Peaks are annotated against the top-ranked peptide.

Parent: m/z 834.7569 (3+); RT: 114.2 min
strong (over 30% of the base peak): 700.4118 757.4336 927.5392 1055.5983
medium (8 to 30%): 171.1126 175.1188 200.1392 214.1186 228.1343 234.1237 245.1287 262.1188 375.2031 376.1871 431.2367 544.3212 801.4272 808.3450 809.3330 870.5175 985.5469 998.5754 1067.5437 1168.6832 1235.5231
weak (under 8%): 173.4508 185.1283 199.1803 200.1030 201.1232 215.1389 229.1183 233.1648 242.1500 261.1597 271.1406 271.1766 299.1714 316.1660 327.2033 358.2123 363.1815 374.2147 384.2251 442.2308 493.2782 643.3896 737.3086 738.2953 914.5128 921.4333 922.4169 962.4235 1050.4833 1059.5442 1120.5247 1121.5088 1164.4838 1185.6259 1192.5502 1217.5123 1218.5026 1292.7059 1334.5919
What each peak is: 175.1188 -> y1 +R | 374.2147 -> y3 +AQ | 431.2367 -> y4 +G | 544.3212 -> y5 +L | 643.3896 -> y6 +V | 700.4118 -> y7 +G | 757.4336 -> y8 +G | 870.5175 -> y9 +I | 927.5392 -> y10 +G | 998.5754 -> y11 +A | 1055.5983 -> y12 +G | 1168.6832 -> y13 +L | 214.1186 -> b2 +VN | 327.2033 -> b3 +L | 442.2308 -> b4 +D | 962.4235 -> b9 | 1164.4838 -> b11 +SD | 1235.5231 -> b12 +A | 1334.5919 -> b13 +V | 1217.5123 -> b12-H2O | 1218.5026 -> b12-NH3 | 171.1126 -> internal AV | 200.1030 -> internal AQ | 200.1392 -> internal NL-CO | 201.1232 -> internal LD-CO | 228.1343 -> internal NL | 229.1183 -> internal LD | 242.1500 -> internal LGA | 299.1714 -> internal LGAG
Best hit: VNLDSDNGFSDAVLGAGIGGVLGAQR
Posterior probability: 99%
Modifications: none; Elemental formula: C106H172N32O38; Error: -0.9 ppm; Intensity explained: 65%; Protein match: Complement resistance protein TraT (DNF10_02945, A0A323TXF7); Species: Fusobacterium nucleatum; Neutral mass: 2501.249 Da; Residues the ladder does not order: V1-N2, S5-F9, S10-D11, A24-Q25

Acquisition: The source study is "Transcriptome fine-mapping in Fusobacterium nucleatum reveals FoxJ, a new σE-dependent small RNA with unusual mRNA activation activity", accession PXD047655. Taxon: Fusobacterium nucleatum subsp. nucleatum ATCC 23726. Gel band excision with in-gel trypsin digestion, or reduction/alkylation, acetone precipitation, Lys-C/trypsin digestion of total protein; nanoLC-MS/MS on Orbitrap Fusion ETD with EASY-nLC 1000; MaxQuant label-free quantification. The sample: strain: ATCC 23726; material: cells; genome: NZ_CP028109.1. The peptides result from digestion with trypsin. Measured on Orbitrap Fusion (HCD).